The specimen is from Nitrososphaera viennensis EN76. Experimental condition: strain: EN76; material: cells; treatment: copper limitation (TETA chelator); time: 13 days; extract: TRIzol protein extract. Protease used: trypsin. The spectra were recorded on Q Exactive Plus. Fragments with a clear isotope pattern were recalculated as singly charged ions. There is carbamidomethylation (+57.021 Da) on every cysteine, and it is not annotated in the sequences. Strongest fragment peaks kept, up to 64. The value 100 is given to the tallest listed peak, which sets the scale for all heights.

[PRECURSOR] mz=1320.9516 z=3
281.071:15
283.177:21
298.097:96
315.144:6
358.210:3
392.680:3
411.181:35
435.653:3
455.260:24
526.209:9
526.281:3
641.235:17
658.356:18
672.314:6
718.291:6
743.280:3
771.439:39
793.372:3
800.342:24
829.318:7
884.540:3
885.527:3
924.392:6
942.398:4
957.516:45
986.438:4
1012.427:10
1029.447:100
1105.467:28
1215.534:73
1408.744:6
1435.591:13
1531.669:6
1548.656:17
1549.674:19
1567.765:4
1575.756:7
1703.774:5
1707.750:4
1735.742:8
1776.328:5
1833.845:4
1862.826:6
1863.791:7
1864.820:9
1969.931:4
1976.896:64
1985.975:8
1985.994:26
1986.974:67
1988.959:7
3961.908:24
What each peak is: 358.210 y(3) | 455.260 y(4) | 672.314 y(6) | 1029.447 y(9) | 1215.534 y(10) | 1703.774 y(14) | 1985.975 y(17) | 298.097 b(2) | 411.181 b(3) | 526.209 b(4) | 641.235 b(5) | 829.318 b(7) | 942.398 b(8) | 1105.467 b(9) | 1435.591 b(12) | 718.291 b(12)(2+) | 1548.656 b(13) | 1862.826 b(15) | 1012.427 y(9)-NH3 | 924.392 b(8)-H2O | 283.177 internal-PGK | 315.144 internal-WQ | 658.356 internal-PGKEVF
Possible peptides:
1) CHIDDTSLYSNELWQLPGKEVFIWPMEGCPKPN - 99%
PTMs: only the fixed ones
Formula: C178H262N44O53S3
Bonds covered: 17 of 32
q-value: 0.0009